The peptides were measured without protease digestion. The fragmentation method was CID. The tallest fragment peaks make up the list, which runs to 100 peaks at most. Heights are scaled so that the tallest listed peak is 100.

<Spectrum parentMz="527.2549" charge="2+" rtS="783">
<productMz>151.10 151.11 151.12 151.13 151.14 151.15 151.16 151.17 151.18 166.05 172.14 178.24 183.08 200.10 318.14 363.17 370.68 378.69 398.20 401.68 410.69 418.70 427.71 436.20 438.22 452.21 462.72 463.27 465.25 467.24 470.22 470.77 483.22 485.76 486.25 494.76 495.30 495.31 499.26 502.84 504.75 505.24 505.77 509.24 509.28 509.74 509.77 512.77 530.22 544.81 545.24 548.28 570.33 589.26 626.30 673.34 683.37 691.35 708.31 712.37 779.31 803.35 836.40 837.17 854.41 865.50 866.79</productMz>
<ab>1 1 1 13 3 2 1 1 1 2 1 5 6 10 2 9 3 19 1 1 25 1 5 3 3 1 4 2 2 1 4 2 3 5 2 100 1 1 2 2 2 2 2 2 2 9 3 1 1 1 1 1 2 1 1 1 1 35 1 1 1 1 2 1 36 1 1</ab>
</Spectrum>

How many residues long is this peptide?
9 residues long.

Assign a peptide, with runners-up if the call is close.
AQYPESCKK (very high)

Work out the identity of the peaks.
183.08 -> b2-NH3, 200.10 -> b2, 363.17 -> b3, 418.70 -> y7-H2O(2+), 427.71 -> y7(2+), 465.25 -> y4, 483.22 -> y8-NH3(2+), 545.24 -> internal PESCK, 589.26 -> b5, 673.34 -> y6-H2O, 691.35 -> y6, 779.31 -> b7, 836.40 -> y7-H2O, 854.41 -> y7

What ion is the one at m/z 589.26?
Ion: b5. m/z: 589.26. Corresponds to the first 5 residues (AQYPE), charge 1+.

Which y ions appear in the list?
y4, y6 and y7.

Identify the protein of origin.
Zinc finger and SCAN domain-containing protein 18 (ZSCAN18, Q8TBC5), residues 111 to 119.

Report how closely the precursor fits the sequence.
The expected m/z is 527.2553, making the error -0.8 ppm.